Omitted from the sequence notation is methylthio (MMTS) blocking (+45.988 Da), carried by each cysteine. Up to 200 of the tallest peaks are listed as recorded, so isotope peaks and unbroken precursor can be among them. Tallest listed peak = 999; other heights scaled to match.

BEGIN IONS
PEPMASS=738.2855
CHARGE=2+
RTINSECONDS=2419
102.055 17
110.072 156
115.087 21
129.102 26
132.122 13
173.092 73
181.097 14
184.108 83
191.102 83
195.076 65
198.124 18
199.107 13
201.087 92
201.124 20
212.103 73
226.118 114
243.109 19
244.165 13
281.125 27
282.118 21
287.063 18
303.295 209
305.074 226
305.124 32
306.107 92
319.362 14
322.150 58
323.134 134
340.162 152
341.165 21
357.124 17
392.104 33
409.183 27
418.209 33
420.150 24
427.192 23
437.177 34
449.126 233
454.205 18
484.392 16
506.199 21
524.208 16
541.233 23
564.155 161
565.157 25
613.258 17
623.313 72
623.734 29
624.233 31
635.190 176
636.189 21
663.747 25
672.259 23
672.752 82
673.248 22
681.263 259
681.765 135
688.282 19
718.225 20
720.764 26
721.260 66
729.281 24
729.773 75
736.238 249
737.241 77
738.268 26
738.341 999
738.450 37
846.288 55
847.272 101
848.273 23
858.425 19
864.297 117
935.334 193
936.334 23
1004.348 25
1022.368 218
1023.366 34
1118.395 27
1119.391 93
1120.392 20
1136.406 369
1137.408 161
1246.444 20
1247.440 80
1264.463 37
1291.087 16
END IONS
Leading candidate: NPQNSAQTADGSHC
Probability correct: 0.99
Other candidates: none close
Chemical formula: C55H86N20O24S2
Calculated mass: 1474.5565 Da
Error: -0.1 ppm
Share of listed intensity explained: 68%
Backbone bonds with an ion: 12 of 13
From protein: U2 small nuclear ribonucleoprotein auxiliary factor (U2AF) 1 (U2af1, G3UW94)
Species: Mus musculus
Neutral mass: 1474.556 Da
Specificity: one end was not made by the enzyme
Ion assignments: 110.072 = imm. H; 173.092 = TA internal; 184.108 = a2; 195.076 = b2-NH3; 198.124 = PQ-CO internal; 212.103 = b2; 226.118 = PQ internal; 243.109 = QN internal; 282.118 = GSH internal; 287.063 = y2-H2O; 305.074 = y2; 322.150 = b3-H2O; 323.134 = b3-NH3; 340.162 = b3; 341.165 = b3 iso1; 392.104 = y3; 427.192 = PQNS internal; 437.177 = b4-NH3; 449.126 = y4; 454.205 = b4; 524.208 = b5-NH3; 541.233 = b5; 564.155 = y5; 565.157 = y5 iso1; 623.734 = y12-H2O^2+; 624.233 = y12-H2O^2+ iso1; 635.190 = y6; 636.189 = y6 iso1; 672.259 = y13-H2O^2+; 672.752 = y13-NH3^2+; 673.248 = y13-NH3^2+ iso1; 681.263 = y13^2+; 681.765 = y13^2+ iso1; 718.225 = y7-H2O; 729.281 = precursor-H2O^2+; 729.773 = precursor-NH3^2+; 736.238 = y7; 737.241 = y7 iso1; 846.288 = y8-H2O; 847.272 = y8-NH3; 848.273 = y8-NH3 iso1; 864.297 = y8; 935.334 = y9; 936.334 = y9 iso1; 1004.348 = y10-H2O; 1022.368 = y10; 1023.366 = y10 iso1; 1118.395 = y11-H2O; 1119.391 = y11-NH3; 1120.392 = y11-NH3 iso1; 1136.406 = y11; 1137.408 = y11 iso1; 1246.444 = y12-H2O; 1247.440 = y12-NH3; 1264.463 = y12

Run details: The sample is from Mus musculus. Experimental condition: strain: TSGFP trophoblast stem cell line; material: trophoblast stem cells; genotype: Tbl1x-3xFlag overexpression; treatment: PD0325901; dose: 3 µM; extract: anti-FLAG co-immunoprecipitation of nuclear extract, on-bead digest; method: Q Exactive HF. Digestion of the proteins employed trypsin. MS/MS fragmentation: HCD.